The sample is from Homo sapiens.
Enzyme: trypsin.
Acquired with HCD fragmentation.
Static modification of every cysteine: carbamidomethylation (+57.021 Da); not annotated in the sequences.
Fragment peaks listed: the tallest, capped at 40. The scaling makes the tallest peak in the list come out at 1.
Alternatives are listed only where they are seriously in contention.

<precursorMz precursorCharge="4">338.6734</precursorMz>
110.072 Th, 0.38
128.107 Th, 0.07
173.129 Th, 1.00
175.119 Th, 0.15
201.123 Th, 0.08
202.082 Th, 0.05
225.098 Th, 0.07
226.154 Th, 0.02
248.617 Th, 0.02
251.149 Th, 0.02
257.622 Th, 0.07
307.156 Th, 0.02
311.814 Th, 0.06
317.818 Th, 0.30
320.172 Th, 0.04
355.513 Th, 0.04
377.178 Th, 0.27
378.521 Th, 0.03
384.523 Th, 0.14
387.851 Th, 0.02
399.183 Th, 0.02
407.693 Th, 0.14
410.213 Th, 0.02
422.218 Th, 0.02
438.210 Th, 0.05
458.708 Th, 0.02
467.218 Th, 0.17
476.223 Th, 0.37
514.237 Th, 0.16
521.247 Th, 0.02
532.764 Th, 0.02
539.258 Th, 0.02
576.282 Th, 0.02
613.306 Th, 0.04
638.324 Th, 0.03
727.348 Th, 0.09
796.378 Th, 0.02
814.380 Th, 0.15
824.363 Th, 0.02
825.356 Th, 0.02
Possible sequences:
1) SLSIHSNVHSDR, very high, 99%
Modifications: none
Molecular formula: C55H90N20O20
Monoisotopic mass: 1350.6640 Da
Matched intensity: 90%
Cleavages seen: 10 of 11
From protein: Centrosome-associated protein 350 (CEP350, Q5VT06)
Location: 2443-2454
Organism: Homo sapiens
Stretches of unproven order: S10-D11
Labelled peaks: a2 (173.13), imm H (110.07), y8^2+ (476.22), y8^3+ (317.82), y3 (377.18), y8-H2O^2+ (467.22), y4 (514.24), y7 (814.38), y1 (175.12), y7^2+ (407.69), y10^3+ (384.52), y6 (727.35), b2 (201.12), internal HS (225.10), y4^2+ (257.62), internal HSNV (438.21), internal SN (202.08), y9^3+ (355.51), y5 (613.31), y4-H2O^2+ (248.62), y11^3+ (422.22), internal IH (251.15), y10^2+ (576.28), y5^2+ (307.16), y7-NH3^2+ (399.18), y9^2+ (532.76)